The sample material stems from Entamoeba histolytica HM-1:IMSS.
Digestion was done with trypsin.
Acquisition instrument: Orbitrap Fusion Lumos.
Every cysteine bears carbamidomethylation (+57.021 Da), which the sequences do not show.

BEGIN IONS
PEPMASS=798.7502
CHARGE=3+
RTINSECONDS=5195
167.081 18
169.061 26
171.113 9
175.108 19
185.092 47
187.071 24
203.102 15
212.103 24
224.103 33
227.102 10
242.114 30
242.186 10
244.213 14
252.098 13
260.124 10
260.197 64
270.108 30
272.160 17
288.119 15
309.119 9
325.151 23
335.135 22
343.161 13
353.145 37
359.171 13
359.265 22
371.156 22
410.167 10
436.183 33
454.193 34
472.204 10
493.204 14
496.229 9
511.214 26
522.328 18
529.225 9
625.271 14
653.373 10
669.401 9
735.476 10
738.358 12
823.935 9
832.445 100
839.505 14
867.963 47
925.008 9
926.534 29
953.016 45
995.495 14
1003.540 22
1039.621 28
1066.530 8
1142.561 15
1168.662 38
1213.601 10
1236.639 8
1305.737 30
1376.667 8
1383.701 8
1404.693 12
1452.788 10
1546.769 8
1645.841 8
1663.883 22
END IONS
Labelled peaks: [(169.061, "b2-H2O"), (171.113, "GL internal"), (175.108, "TT-CO internal"), (185.092, "TT-H2O internal"), (187.071, "b2"), (203.102, "TT internal"), (212.103, "PN internal"), (242.186, "y2-H2O"), (260.124, "a3"), (260.197, "y2"), (270.108, "b3-H2O"), (272.160, "TGL internal"), (288.119, "b3"), (359.171, "PNF internal"), (359.265, "y3"), (371.156, "b4-H2O"), (472.204, "b5-H2O"), (496.229, "PNFH internal"), (522.328, "y4"), (529.225, "b6-H2O"), (625.271, "PNFHE internal"), (669.401, "y5"), (738.358, "PNFHEL internal"), (823.935, "y14-NH3 2+"), (832.445, "y14 2+"), (839.505, "y7"), (867.963, "y15 2+"), (926.534, "y8"), (953.016, "y17 2+"), (1003.540, "y18 2+"), (1039.621, "y9"), (1168.662, "y10"), (1452.788, "y12"), (1663.883, "y14")]
Candidate sequences:
#1 EGTTTGLAPNFHELSGLFYVLK, 99%
Modifications: none; Molecular formula: C111H168N26O33; Monoisotopic mass: 2393.2267 Da; Matched intensity: 62%; Bond coverage: 15 of 21; Protein's organism: Entamoeba histolytica; Order taken from the database: E1-G2, G6-L7, P9-N10, F11-H12, G16-L17, L21-K22